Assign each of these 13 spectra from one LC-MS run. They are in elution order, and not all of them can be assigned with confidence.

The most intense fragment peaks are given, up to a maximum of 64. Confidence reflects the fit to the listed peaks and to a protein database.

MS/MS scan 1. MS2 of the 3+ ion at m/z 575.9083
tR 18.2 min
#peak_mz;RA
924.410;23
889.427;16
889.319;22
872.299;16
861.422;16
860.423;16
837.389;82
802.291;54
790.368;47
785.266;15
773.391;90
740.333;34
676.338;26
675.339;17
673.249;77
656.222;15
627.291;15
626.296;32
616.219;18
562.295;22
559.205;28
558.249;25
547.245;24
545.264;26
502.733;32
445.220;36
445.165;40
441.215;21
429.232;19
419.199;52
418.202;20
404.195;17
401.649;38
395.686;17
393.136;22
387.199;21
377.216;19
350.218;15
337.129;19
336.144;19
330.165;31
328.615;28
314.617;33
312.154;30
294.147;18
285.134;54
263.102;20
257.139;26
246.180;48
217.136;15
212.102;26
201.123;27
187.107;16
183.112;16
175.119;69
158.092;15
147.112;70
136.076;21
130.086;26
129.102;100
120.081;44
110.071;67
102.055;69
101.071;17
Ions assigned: 147.112: y1 +K, 294.147: y2 +M[Oxidation], 441.215: y3 +F, 626.296: y5 +GQ, 740.333: y6 +N, 837.389: y7 +P, 419.199: y7++, 285.134: b2 +HF, 445.165: b3 +C[Carbamidomethyl], 559.205: b4 +N, 673.249: b5 +N, 337.129: b5++, 802.291: b6 +E, 401.649: b6++, 889.319: b7 +S, 129.102: y1-H2O, 130.086: y1-NH3, 377.216: y3-CH4SO, 562.295: y5-CH4SO, 676.338: y6-CH4SO, 773.391: y7-CH4SO, 387.199: y7-CH4SO++, 860.423: y8-CH4SO, 656.222: b5-NH3, 328.615: b5-NH3++, 785.266: b6-NH3, 393.136: b6-NH3++, 872.299: b7-NH3, 257.139: a2, 212.102: internal-PN, 101.071: imm Q, 102.055: imm E, 110.071: imm H, 120.081: imm F, 861.422: y8-CH4SO 13C
Peptide call: HFC[Carbamidomethyl]NNESPNGQFM[Oxidation]K (confidence 75%)
Measured neutral mass: 1724.703 Da

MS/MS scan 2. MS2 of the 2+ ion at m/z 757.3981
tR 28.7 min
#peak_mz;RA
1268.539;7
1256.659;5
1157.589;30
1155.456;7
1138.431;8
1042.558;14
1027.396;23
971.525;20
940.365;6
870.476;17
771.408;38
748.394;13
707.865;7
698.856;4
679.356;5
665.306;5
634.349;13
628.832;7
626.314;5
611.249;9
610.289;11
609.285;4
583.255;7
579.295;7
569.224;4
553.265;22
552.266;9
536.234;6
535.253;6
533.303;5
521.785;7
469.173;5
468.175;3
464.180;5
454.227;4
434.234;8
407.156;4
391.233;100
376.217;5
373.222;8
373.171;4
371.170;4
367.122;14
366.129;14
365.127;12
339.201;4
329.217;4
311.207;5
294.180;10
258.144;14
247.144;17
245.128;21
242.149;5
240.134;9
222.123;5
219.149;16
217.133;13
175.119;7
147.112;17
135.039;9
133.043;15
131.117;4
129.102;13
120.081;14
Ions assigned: 147.112: y1 +K, 533.303: y4 +NSK[Carbamidomethyl], 634.349: y5 +T, 1157.589: y10, 579.295: y10++, 1256.659: y11 +V, 628.832: y11++, 258.144: b2 +KE, 129.102: y1-H2O, 240.134: b2-H2O, 339.201: b3-H2O, 329.217: a3, 748.394: parent-H2O++
Peptide call: KEVEEAPPTNSK[Carbamidomethyl]K (confidence 35%)
Measured neutral mass: 1512.782 Da

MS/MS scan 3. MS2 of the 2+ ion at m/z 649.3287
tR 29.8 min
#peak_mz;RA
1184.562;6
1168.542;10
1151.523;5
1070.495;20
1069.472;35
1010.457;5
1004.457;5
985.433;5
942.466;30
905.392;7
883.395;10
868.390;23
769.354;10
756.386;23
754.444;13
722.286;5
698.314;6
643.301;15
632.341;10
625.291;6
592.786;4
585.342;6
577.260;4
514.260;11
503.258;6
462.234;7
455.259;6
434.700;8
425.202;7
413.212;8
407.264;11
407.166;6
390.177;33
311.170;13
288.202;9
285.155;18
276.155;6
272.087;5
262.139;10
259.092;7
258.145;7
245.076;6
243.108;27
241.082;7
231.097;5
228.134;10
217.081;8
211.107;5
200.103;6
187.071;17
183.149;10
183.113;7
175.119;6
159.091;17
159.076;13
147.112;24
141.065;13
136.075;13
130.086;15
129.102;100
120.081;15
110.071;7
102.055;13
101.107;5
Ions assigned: 147.112: y1 +K, 262.139: y2 +D, 425.202: y3 +Y, 698.314: y5 +C[Carbamidomethyl]L, 769.354: y6 +A, 883.395: y7 +N, 1069.472: y8 +W, 1168.542: y9 +V, 129.102: y1-H2O, 130.086: y1-NH3, 1151.523: y9-NH3, 101.107: a1, 136.075: imm Y, 159.091: imm W
Peptide call: KVWNAC[Carbamidomethyl]LYDK at M+1 (confidence 99%)
Modified residues: carbamidomethylation on C6
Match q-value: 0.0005
Measured neutral mass: 1296.643 Da (M+1 peak)

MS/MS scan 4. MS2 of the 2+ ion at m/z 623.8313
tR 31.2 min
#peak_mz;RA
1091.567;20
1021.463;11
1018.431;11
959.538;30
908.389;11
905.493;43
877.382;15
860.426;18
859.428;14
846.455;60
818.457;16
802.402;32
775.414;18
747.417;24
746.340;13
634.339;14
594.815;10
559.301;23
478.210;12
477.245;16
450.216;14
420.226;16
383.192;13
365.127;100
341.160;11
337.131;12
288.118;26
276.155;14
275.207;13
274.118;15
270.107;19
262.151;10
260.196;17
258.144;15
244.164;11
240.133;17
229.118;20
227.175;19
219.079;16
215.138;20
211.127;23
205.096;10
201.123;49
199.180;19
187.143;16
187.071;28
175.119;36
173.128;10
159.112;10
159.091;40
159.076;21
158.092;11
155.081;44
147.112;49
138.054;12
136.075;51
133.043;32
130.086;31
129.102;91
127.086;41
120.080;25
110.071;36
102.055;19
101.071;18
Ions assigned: 147.112: y1 +K, 276.155: y2 +E, 634.339: y5 +TKE, 747.417: y6 +L, 818.457: y7 +A, 905.493: y8 +S, 1091.567: y9 +W, 594.815: y10++ +P, 155.081: b2 +GP, 341.160: b3 +W, 129.102: y1-H2O, 130.086: y1-NH3, 258.144: y2-H2O, 127.086: a2, 102.055: imm E, 159.091: imm W
Peptide call: GPWSALTKEEK at M+1 (confidence 99%)
Modified residues: none
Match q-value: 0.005
Measured neutral mass: 1245.648 Da (M+1 peak)

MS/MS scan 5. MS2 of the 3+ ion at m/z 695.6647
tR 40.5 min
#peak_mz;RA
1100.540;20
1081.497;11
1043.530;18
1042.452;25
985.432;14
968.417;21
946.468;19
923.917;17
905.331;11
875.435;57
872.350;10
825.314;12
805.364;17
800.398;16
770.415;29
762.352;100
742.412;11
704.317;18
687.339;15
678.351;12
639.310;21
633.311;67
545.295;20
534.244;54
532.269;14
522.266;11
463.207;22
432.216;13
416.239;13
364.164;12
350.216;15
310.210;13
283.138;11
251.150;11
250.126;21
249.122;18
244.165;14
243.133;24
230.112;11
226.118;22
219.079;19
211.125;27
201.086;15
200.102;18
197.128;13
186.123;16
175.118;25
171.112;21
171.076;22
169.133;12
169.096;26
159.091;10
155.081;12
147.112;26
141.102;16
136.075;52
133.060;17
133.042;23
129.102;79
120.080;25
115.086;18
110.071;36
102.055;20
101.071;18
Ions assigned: nothing assigned
Peptide call: unknown
Measured neutral mass: 2083.972 Da

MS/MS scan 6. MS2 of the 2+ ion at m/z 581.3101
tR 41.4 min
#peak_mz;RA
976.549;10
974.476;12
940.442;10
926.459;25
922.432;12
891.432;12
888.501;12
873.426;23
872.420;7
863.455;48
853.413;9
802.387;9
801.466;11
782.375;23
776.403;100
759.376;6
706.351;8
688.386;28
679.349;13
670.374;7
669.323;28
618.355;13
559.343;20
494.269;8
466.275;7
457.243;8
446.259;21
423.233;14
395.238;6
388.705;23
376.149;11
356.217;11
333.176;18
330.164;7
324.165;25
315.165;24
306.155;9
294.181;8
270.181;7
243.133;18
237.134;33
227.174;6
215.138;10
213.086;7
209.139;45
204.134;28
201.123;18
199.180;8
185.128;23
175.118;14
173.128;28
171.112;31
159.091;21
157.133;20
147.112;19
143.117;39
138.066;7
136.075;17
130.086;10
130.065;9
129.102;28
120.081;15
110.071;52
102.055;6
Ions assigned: 175.118: y1 +R, 679.349: y6, 776.403: y7 +P, 388.705: y7++, 891.432: y8 +D, 171.112: b2 +GL, 270.181: b3 +V, 759.376: y7-NH3, 143.117: a2, 136.075: imm Y
Peptide call: GLVDPGYNGLR at M+1 (confidence 99%)
Modified residues: none
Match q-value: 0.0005
Measured neutral mass: 1160.606 Da (M+1 peak)

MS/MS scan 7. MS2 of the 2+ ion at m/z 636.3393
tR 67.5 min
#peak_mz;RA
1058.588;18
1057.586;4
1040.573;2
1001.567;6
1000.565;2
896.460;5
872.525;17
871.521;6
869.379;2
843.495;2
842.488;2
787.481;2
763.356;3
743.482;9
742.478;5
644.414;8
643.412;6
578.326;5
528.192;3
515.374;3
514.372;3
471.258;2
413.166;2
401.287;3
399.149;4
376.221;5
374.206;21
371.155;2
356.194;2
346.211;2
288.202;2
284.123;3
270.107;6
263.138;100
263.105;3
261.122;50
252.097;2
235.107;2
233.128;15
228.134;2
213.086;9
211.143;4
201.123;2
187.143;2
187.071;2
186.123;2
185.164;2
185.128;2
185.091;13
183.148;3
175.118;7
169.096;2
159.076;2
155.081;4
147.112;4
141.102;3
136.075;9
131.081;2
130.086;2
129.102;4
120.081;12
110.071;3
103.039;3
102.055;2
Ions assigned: 175.118: y1 +R, 288.202: y2 +L, 401.287: y3 +L, 514.372: y4 +I, 643.412: y5 +E, 742.478: y6 +V, 871.521: y7 +E, 1000.565: y8 +E, 1057.586: y9 +G, 213.086: b2 +DP, 270.107: b3 +G, 399.149: b4 +E, 528.192: b5 +E, 869.379: b8 +VEI, 252.097: b3-H2O, 185.091: a2, 371.155: a4, 102.055: imm E, 515.374: y4 13C, 644.414: y5 13C, 743.482: y6 13C, 872.525: y7 13C, 1001.567: y8 13C, 1058.588: y9 13C
Peptide call: DPGEEVEILLR at M+2 (confidence 99%)
Modified residues: none
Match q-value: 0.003
Measured neutral mass: 1270.664 Da (M+2 peak)

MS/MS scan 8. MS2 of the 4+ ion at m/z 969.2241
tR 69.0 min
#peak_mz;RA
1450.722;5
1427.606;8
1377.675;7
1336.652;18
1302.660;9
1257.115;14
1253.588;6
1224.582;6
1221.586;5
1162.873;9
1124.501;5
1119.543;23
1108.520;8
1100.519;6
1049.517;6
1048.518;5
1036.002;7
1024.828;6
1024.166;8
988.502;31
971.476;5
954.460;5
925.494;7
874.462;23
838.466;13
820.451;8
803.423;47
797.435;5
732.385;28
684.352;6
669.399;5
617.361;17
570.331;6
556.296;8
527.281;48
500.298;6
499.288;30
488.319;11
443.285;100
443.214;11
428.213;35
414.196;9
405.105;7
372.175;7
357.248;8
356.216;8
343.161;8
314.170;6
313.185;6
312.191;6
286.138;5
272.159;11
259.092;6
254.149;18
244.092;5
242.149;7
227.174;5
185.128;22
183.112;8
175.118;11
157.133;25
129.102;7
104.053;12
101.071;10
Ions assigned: 175.118: y1 +R, 488.319: y4 +SLL, 617.361: y5 +E, 732.385: y6 +D, 803.423: y7 +A, 874.462: y8 +A, 988.502: y9 +N, 1119.543: y10 +M, 185.128: b2 +AL, 314.170: b3 +E, 443.214: b4 +E, 556.296: b5 +L, 684.352: b6 +Q, 797.435: b7 +L, 925.494: b8 +Q, 1049.517: b18++, 1257.115: b22++, 1377.675: b24++ +LQ, 1024.166: b27+++ +MNA, 971.476: y9-NH3, 1108.520: y20-H2O++, 157.133: a2, 227.174: internal-LL, 242.149: internal-LQ, 259.092: internal-EE, 372.175: internal-LEE, 428.213: internal-ADLQ, 101.071: imm Q, 104.053: imm M
Peptide call: ALEELQLQVTQKEEEEEAKTADLQMNAADESLLR at M+1 (confidence 70%); else ALEELQLQVTQKEEEEEAKTADLQ[Deamidated]MNAADESLLR (confidence 15%)
A deamidated peptide is hard to tell from a heavier isotope of the unmodified one.
Measured neutral mass: 3872.867 Da (M+1 peak)

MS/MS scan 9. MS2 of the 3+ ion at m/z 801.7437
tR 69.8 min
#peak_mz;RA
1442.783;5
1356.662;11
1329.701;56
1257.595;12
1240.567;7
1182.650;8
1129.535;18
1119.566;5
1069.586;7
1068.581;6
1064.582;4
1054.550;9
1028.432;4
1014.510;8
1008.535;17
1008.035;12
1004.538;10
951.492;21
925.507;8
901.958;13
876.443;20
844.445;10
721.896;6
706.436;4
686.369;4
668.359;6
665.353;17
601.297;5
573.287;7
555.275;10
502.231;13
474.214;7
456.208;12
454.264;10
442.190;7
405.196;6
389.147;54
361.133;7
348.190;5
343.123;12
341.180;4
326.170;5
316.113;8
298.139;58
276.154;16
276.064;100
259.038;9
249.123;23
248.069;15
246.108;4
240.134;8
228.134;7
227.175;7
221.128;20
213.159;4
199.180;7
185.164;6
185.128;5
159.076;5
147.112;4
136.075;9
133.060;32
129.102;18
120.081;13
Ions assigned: nothing assigned
Peptide call: no peptide assigned
Measured neutral mass: 2402.209 Da

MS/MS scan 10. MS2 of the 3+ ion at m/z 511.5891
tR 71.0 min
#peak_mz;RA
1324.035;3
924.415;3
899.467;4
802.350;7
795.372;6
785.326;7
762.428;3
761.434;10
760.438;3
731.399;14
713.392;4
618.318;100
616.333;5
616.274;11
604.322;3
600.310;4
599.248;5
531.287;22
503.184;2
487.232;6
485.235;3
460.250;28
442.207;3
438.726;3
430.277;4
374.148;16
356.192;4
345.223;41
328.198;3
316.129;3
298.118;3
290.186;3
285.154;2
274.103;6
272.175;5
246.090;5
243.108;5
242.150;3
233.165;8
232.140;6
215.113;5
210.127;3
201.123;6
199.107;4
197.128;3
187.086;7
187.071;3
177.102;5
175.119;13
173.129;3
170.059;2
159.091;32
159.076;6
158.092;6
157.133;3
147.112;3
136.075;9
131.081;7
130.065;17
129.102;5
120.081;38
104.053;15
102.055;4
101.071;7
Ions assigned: 175.119: y1 +R, 232.140: y2 +G, 345.223: y3 +L, 460.250: y4 +D, 531.287: y5 +A, 618.318: y6 +S, 731.399: y7 +L, 246.090: b2 +[Carbamyl]-MA, 374.148: b3 +Q, 487.232: b4 +L, 616.274: b5 +E, 802.350: b6 +W, 158.092: y1-NH3, 215.113: y2-NH3, 328.198: y3-NH3, 600.310: y6-H2O, 713.392: y7-H2O, 899.467: y8-H2O, 599.248: b5-NH3, 785.326: b6-NH3, 131.081: internal-SA-CO, 159.076: internal-SA, 173.129: internal-LS-CO, 187.071: internal-AD, 201.123: internal-LS, 242.150: internal-QL, 274.103: internal-SAD, 298.118: internal-EW-H2O, 316.129: internal-EW, 101.071: imm Q, 102.055: imm E, 104.053: imm M, 159.091: imm W
Peptide call: [Carbamyl]-MAQLEWLSADLGR (confidence 85%)
Modified residues: carbamylation on the N-terminus
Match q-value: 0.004
Measured neutral mass: 1531.745 Da

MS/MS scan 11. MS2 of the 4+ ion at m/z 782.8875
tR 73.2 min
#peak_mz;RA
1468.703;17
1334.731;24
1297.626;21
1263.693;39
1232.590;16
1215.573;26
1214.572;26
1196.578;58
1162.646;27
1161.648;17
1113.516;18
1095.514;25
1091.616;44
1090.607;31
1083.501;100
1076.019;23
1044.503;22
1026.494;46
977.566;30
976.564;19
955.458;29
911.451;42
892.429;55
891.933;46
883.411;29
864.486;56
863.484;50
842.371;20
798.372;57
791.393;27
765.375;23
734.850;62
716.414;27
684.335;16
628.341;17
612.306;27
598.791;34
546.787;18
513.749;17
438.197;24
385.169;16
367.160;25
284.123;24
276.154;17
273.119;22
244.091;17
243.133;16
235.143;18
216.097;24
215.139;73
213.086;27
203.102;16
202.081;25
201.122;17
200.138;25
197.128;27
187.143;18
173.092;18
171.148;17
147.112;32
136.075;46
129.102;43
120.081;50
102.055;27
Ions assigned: 147.112: y1 +K, 612.306: y5, 798.372: y7 +GE, 911.451: y8 +L, 1026.494: y9 +D, 513.749: y9++, 1083.501: y10 +G, 1196.578: y11 +L, 598.791: y11++, 1297.626: y12 +T, 1468.703: y14 +GN, 734.850: y14++, 791.393: y15++ +L, 891.933: y17++ +SN, 243.133: b2 +EL, 1044.503: b10, 1232.590: b12 +ST, 129.102: y1-H2O, 200.138: y2-H2O, 201.122: y2-NH3, 883.411: y17-NH3++, 955.458: b9-H2O, 1113.516: b11-H2O, 1214.572: b12-H2O, 1215.573: b12-NH3, 765.375: b15-NH3++, 102.055: a1, 215.139: a2, 202.081: internal-SN, 216.097: internal-NT, 273.119: internal-GNT, 892.429: y17++ 13C
Peptide call: ELGPNHPEVASTLSNLGNTLGDLGEHEQAK at M+1 (confidence 85%)
Modified residues: none
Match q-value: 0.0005
Measured neutral mass: 3127.521 Da (M+1 peak)

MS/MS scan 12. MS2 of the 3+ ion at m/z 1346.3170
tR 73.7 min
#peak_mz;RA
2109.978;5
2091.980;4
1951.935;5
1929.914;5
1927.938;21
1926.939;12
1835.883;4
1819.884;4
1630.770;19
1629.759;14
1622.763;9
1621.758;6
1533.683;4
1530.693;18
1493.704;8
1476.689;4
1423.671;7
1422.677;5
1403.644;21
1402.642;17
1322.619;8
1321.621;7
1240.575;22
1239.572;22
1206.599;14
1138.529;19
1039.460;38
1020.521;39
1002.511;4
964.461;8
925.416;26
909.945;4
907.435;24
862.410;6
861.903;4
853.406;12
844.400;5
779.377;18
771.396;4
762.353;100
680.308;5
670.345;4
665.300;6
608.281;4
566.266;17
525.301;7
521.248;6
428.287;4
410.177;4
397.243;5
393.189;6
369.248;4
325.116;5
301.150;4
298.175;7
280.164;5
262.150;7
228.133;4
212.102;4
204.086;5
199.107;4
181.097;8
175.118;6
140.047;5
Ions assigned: 175.118: y1 +R, 262.150: y2 +S, 393.189: y3 +M, 521.248: y4 +Q, 608.281: y5 +S, 665.300: y6 +G, 762.353: y7 +P, 925.416: y8 +Y, 1039.460: y9 +N, 1138.529: y10 +V, 1239.572: y11 +T, 1402.642: y12 +Y, 1530.693: y13 +Q, 1629.759: y14 +V, 1926.939: y17 +PTV, 410.177: b4, 566.266: b6 +GV, 680.308: b7 +N, 779.377: b8 +V, 907.435: b9 +Q, 1020.521: b10 +I, 1206.599: b11 +W, 1321.621: b12 +D, 1422.677: b13 +T, 1493.704: b14 +A, 1621.758: b15 +Q, 861.903: b16++ +T, 1835.883: b17 +I, 1002.511: b10-H2O, 1476.689: b14-NH3, 853.406: b16-NH3++, 909.945: b17-NH3++, 2091.980: b20-NH3, 181.097: internal-TP-H2O, 199.107: internal-TP, 228.133: internal-VQ, 280.164: internal-PTV-H2O, 298.175: internal-PTV, 301.150: internal-TAQ, 397.243: internal-PTVV, 525.301: internal-PTVVQ, 862.410: b16++ 13C, 1240.575: y11 13C, 1322.619: b12 13C, 1403.644: y12 13C, 1423.671: b13 13C, 1622.763: b15 13C, 1630.770: y14 13C, 1927.938: y17 13C
Peptide call: HSGQGVNVQIWDTAQTIDGTPTVVQYTVNYPGSQMSR at M+2 (confidence 90%); else HSGQGVNVQIWDTAQ[Deamidated]TIDGTPTVVQYTVNYPGSQMSR at M+1 (confidence 10%)
A deamidated peptide is hard to tell from a heavier isotope of the unmodified one.
Modified residues: none
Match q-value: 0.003
Measured neutral mass: 4035.929 Da (M+2 peak)

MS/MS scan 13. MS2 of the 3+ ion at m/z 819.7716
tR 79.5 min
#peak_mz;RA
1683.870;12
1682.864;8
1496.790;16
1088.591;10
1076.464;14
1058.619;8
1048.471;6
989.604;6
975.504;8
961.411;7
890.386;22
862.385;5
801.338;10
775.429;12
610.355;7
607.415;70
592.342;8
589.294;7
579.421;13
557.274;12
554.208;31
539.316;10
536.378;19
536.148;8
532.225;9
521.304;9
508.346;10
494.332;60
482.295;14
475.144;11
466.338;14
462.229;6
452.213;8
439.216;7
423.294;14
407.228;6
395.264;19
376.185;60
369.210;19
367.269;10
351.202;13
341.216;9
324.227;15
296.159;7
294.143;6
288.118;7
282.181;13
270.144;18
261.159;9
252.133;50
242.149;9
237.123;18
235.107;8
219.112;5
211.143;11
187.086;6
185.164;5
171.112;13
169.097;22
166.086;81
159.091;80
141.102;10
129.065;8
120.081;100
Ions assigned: 166.086: y1 +F, 237.123: y2 +A, 294.143: y3 +G, 407.228: y4 +L, 775.429: y8, 169.097: b2 +AP, 282.181: b3 +L, 395.264: b4 +L, 494.332: b5 +V, 607.415: b6 +I, 989.604: b10, 1496.790: b15, 1682.864: b16 +W, 219.112: y2-H2O, 1058.619: b11-H2O, 141.102: a2, 367.269: a4, 466.338: a5, 579.421: a6, 129.065: internal-GA, 171.112: internal-LG, 211.143: internal-PL, 235.107: internal-SF, 242.149: internal-LGA, 252.133: internal-PAT-H2O, 270.144: internal-PAT, 296.159: internal-PPT, 324.227: internal-PLL, 341.216: internal-VLGA, 369.210: internal-PATV, 423.294: internal-PLLV, 482.295: internal-PATVL, 536.378: internal-PLLVI, 539.316: internal-PATVLG, 120.081: imm F, 159.091: imm W, 1683.870: b16 13C
Peptide call: APLLVIPPTSSFSDAWPATVLGAF (confidence 99%)
Modified residues: none
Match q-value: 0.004
Measured neutral mass: 2456.293 Da

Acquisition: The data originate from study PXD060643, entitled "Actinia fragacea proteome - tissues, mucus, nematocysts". Origin (species): Actinia fragacea. Experimental condition: material: nematocysts; extract: SDT buffer protein extract, trypsin digest. The protease used was trypsin. Measurements were performed with Q Exactive HF as the instrument.